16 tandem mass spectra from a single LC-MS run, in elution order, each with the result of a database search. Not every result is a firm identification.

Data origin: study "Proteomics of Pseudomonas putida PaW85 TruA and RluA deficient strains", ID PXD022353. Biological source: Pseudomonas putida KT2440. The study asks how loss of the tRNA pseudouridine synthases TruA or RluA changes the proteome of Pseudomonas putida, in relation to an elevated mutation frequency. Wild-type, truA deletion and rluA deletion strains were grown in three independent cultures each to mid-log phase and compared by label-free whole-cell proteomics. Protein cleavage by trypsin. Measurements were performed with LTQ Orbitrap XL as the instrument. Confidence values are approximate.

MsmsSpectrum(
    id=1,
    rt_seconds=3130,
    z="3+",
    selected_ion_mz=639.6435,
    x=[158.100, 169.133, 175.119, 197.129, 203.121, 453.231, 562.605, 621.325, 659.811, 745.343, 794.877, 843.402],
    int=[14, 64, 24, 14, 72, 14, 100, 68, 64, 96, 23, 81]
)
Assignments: 169.133 is int(VP-CO), 175.119 is y1, 197.129 is int(VP), 203.121 is a2, 562.605 is y15^3, 659.811 is y11^2, 745.343 is y13^2, 794.877 is y14^2, 843.402 is y15^2
Leading candidate: MVPVGNPSQAQKQDC[Carbamidomethyl]TR via the M+1 peak [probable, 90%]
Chemical formula: C77H130N26O27S2; Species: Pseudomonas putida

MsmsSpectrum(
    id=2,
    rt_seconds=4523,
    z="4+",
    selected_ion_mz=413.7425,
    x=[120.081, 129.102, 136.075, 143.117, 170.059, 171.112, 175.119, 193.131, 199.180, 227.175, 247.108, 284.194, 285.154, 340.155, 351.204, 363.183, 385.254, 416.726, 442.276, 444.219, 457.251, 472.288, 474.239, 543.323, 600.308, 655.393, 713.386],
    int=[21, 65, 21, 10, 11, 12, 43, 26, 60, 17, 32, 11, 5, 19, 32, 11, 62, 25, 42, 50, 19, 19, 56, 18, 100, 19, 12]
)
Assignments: -
Leading candidate: unidentified

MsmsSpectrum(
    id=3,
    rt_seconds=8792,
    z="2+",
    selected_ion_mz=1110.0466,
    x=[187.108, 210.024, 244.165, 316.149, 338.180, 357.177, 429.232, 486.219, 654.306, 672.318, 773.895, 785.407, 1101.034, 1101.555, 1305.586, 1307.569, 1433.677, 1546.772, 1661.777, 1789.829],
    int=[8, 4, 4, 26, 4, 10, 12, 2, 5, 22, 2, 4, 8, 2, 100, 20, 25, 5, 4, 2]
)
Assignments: 187.108 is b2, 316.149 is b3, 357.177 is int(IQD), 429.232 is b4, 486.219 is int(EIQD), 654.306 is b6-H2O, 672.318 is b6, 773.895 is y13^2, 785.407 is b7, 1101.034 is p-NH3^2, 1305.586 is y11, 1433.677 is y12, 1546.772 is y13, 1661.777 is y14, 1789.829 is y15
Leading candidate: SVEIQDIKPSENMQLAMER via the M+1 peak [probable, 90%]
Chemical formula: C92H156N26O33S2; Species: Pseudomonas putida

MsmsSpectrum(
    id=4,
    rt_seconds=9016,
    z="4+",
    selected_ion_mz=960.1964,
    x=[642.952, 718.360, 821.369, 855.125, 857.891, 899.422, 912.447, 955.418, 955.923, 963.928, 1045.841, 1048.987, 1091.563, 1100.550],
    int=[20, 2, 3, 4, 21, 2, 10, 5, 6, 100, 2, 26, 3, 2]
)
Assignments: 642.952 is y19^3, 718.360 is y7, 821.369 is b16^2, 857.891 is y17^2, 899.422 is b18^2, 912.447 is y9, 955.418 is y19-NH3^2, 955.923 is y19-NH3^2 M+1, 963.928 is y19^2, 1048.987 is y21^2, 1091.563 is b10
Leading candidate: LC[Carbamidomethyl]ATQPHGLISGSGM[Oxidation]DVGLPDGQMGNSEVGHMNLGAGR via the M+1 peak [uncertain, 60%]

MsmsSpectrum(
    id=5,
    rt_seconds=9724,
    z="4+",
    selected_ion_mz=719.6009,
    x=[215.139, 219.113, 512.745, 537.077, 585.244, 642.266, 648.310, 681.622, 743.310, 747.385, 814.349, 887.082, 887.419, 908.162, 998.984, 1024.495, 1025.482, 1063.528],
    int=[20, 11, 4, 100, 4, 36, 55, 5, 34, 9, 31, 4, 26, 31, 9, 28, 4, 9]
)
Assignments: 215.139 is b2, 512.745 is y9^2, 585.244 is y4, 642.266 is y5, 743.310 is y6, 814.349 is y7, 887.082 is y23^3, 887.419 is y23^3 M+1, 1024.495 is y9
Leading candidate: TIFEQSWATKLDKDGEPLATGYSC[Carbamidomethyl]R via the M+2 peak [probable, 90%]
Chemical formula: C126H193N33O42S; Species: Pseudomonas putida

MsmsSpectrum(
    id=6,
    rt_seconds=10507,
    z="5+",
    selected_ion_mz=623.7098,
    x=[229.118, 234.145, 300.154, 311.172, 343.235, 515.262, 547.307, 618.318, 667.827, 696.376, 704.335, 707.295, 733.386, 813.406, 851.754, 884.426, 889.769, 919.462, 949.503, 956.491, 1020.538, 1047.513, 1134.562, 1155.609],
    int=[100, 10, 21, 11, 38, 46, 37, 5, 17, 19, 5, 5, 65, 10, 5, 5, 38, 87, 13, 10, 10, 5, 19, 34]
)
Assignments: 229.118 is b2, 300.154 is b3, 343.235 is y3, 696.376 is y13^2, 813.406 is y22^3, 851.754 is y23^3, 889.769 is y24^3, 1155.609 is y11
Leading candidate: VEAFNDAQDHFVSYVHVGAAAEHYLPVK via the M+1 peak [probable, 85%]
Chemical formula: C143H205N37O42; Species: Pseudomonas putida

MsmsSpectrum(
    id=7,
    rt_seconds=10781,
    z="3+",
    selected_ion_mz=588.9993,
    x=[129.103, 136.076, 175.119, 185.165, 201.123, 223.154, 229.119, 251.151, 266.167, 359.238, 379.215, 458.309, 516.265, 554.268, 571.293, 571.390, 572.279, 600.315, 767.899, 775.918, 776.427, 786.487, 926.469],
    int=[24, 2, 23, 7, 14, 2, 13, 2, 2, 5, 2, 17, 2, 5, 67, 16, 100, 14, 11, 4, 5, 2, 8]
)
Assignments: 175.119 is y1, 359.238 is y3, 458.309 is y4, 571.390 is y5, 786.487 is y7
Leading candidate: AKFLDQAGFSQLVLAR via the M+1 peak [probable, 90%]
Chemical formula: C81H130N22O22; Species: Pseudomonas putida

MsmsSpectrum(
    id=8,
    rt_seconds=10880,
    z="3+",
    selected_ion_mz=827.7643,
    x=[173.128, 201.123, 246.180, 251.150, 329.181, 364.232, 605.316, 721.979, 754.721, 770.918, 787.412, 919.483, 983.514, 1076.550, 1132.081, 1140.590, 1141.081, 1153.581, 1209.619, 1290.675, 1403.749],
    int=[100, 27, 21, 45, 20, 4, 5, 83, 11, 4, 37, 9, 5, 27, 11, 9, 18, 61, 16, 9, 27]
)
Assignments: 173.128 is a2, 201.123 is b2, 246.180 is y2, 329.181 is b3, 919.483 is y16^2, 983.514 is y17^2, 1076.550 is y18^2, 1132.081 is y19-NH3^2, 1140.590 is y19^2, 1153.581 is y10
Leading candidate: TVQWQEQVSLKPYNTFGIDVK via the M+1 peak [probable, 90%]
Chemical formula: C114H174N28O34; Species: Pseudomonas putida

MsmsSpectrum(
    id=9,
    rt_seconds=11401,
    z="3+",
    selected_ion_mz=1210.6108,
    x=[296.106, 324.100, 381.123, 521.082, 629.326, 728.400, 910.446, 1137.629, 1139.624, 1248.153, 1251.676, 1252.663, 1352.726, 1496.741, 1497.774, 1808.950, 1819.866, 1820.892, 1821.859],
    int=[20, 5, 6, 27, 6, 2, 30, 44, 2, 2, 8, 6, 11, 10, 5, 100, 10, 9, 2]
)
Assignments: 1352.726 is b13
Leading candidate: LLLVRAEDAADNAPSVSPETPVGDALELLDEHDR via the M+2 peak [uncertain, 60%]

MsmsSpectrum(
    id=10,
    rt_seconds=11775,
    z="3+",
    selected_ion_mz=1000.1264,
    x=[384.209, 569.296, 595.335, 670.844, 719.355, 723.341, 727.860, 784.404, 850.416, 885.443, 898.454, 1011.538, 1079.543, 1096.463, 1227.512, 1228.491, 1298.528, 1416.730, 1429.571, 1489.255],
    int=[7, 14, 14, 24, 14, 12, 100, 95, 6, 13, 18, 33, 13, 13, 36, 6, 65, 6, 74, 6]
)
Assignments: 384.209 is b7^2, 569.296 is b11-H2O^2, 595.335 is b5, 670.844 is b13^2, 719.355 is b14-NH3^2, 723.341 is y6, 727.860 is b14^2, 784.404 is b15^2, 885.443 is b17^2, 898.454 is b8, 1011.538 is b9, 1096.463 is y9, 1227.512 is y10, 1298.528 is y11, 1429.571 is y12
Leading candidate: TRTHVATMLSGANNLMAMDEEHFGLSY via the M+2 peak [probable, 90%]
Chemical formula: C127H198N36O42S3; Species: Pseudomonas putida

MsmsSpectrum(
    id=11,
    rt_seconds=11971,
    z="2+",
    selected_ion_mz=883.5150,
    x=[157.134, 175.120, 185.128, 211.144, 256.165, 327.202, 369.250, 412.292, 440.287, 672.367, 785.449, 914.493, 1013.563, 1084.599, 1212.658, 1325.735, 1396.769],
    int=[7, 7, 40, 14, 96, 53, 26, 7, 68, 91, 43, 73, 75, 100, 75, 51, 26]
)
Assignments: 157.134 is a2, 175.120 is y1, 185.128 is b2, 211.144 is int(LP), 256.165 is b3, 327.202 is int(AALA), 369.250 is b4, 412.292 is a5, 440.287 is b5, 672.367 is y6, 785.449 is y7, 914.493 is y8, 1013.563 is y9, 1084.599 is y10, 1212.658 is y11, 1325.735 is y12, 1396.769 is y13
Leading candidate: LAALALQAVELPEGTLR via the M+1 peak [secure, 99%]
Chemical formula: C79H137N21O24; Species: Pseudomonas putida

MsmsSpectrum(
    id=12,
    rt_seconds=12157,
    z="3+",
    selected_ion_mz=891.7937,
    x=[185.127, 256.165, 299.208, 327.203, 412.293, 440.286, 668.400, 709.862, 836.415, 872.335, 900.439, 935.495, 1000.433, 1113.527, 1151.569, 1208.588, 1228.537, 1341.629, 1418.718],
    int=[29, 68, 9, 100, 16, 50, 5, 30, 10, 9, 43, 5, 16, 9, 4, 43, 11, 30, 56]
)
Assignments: 412.293 is int(KLAV), 709.862 is y13^2, 836.415 is y7, 935.495 is y8, 1151.569 is y10, 1208.588 is y11, 1418.718 is y13
Leading candidate: DPNQKLAVTWTPIGTDVNFGEITR via the M+1 peak [outside chance, 30%]; else DPNQKLAVTWTPLGTDVNFGEITR via the M+1 peak [outside chance, 30%]

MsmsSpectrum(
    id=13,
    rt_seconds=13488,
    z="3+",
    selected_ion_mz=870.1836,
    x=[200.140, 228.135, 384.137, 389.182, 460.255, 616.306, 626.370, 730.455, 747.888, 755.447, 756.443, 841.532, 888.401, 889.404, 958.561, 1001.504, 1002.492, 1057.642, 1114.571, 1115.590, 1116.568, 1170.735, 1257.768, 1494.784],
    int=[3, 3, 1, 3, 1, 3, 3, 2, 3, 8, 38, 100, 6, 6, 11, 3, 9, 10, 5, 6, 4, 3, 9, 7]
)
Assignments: 200.140 is y3-NH3^2, 626.370 is b12^2, 730.455 is y6, 958.561 is y8, 1057.642 is y9, 1170.735 is y10, 1257.768 is y11
Leading candidate: LTGMAVRVPVINVSLVDLTVNLKR via the M+1 peak [probable, 90%]
Chemical formula: C116H207N33O32S; Species: Pseudomonas putida

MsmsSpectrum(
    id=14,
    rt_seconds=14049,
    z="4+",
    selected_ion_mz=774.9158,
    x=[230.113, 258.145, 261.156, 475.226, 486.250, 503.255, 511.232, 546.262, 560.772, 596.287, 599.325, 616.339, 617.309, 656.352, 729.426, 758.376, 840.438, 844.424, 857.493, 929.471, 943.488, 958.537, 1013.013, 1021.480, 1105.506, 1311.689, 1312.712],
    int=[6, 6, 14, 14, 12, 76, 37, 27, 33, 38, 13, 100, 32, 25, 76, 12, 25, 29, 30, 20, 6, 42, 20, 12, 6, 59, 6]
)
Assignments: 230.113 is int(TQ), 258.145 is b3, 261.156 is y2, 486.250 is b5, 503.255 is y4, 599.325 is y5-NH3, 616.339 is y5, 729.426 is y6, 857.493 is y7, 958.537 is y8, 1013.013 is b19^2
Leading candidate: LGSIDLVDC[Carbamidomethyl]LVTDRTPTPALTQLLNQNK via the M+1 peak [probable, 90%]
Chemical formula: C133H227N37O45S; Species: Pseudomonas putida

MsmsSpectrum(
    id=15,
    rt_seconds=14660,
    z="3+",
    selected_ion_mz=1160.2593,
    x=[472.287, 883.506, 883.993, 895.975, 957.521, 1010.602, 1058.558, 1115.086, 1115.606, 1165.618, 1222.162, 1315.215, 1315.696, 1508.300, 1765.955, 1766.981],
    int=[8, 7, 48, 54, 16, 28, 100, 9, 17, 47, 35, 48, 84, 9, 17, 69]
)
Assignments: 472.287 is y4, 895.975 is y16^2, 1058.558 is y19^2, 1115.086 is y20^2, 1165.618 is y21^2, 1222.162 is y22^2, 1315.215 is y23^2
Leading candidate: SSTGMGNTLWLTLPLDPSRLEQPPADLDSPLR via the M+1 peak [uncertain, 45%]; else SSTGMGN[Deamidated]TLWLTLPLDPSRLEQPPADLDSPLR [outside chance, 15%]

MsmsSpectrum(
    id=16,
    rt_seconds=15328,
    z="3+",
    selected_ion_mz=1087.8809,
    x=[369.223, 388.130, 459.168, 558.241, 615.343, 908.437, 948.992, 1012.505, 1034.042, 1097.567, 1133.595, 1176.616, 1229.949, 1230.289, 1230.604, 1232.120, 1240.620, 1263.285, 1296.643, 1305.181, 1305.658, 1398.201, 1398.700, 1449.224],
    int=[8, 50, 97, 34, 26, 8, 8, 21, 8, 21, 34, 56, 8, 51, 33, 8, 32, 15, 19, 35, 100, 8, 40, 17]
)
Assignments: 615.343 is y7, 1012.505 is y10, 1097.567 is y21^2, 1176.616 is y23^2, 1232.120 is y24-NH3^2, 1240.620 is y24^2, 1296.643 is y25-NH3^2, 1305.181 is y25^2, 1398.201 is y26^2, 1398.700 is b25-NH3^2
Leading candidate: SIYTWEQSAQAVLASANWLKHEMPAAAASK via the M+2 peak [outside chance, 35%]; else SIYTWEQSAQAVLASAN[Deamidated]WLKHEMPAAAASK via the M+1 peak [outside chance, 20%]